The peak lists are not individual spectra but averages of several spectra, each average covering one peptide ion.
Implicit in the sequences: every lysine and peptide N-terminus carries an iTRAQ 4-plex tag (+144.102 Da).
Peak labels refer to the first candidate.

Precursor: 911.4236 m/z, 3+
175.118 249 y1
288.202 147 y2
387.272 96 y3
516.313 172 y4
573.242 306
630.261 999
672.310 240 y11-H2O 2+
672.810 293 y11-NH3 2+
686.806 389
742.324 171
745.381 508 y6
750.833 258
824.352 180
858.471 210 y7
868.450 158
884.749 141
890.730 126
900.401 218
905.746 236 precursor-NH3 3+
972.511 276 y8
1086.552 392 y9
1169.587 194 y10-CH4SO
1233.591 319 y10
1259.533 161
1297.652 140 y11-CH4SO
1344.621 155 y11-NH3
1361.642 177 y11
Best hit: NNYHNNNENIQM(+15.99)NNINDEVIR
ID confidence: 99%
Calculated monoisotopic mass: 2731.2490 Da | Bonds covered: 10 of 20 | Stretches of unproven order: N1-I10, N16-D17

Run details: The sample under study is from Plasmodium falciparum. Note that fragmentation was by HCD.